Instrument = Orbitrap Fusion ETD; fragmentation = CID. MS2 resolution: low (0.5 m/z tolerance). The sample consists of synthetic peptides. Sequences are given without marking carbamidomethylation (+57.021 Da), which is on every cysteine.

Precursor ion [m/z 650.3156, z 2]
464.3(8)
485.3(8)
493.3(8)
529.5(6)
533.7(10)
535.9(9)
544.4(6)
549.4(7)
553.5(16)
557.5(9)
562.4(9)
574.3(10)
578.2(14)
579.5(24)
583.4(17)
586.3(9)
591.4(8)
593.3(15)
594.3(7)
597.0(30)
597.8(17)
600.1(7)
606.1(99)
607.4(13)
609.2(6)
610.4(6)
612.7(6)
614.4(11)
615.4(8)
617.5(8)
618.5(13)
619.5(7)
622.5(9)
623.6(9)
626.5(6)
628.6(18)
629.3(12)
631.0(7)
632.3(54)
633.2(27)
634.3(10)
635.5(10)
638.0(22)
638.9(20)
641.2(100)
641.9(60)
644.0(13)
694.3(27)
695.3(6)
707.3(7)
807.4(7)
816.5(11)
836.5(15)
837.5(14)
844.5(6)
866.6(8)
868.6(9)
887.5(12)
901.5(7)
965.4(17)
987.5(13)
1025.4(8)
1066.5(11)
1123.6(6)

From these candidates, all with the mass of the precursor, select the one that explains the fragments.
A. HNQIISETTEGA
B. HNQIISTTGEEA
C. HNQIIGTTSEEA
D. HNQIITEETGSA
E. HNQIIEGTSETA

Candidate D, HNQIITEETGSA. Match counts for b and y ions: 5 for A, 5 for B, 5 for C, 13 for D and 4 for E.

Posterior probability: 99%
Peak labels:
  464.3 y5
  493.3 b4
  593.3 y6
  594.3 y6+i
  606.1 b5 or b11²⁺
  641.2 precursor-H2O²⁺
  694.3 y7
  695.3 y7+i
  707.3 b6
  807.4 y8
  836.5 b7
  965.4 b8
  1066.5 b9
  1123.6 b10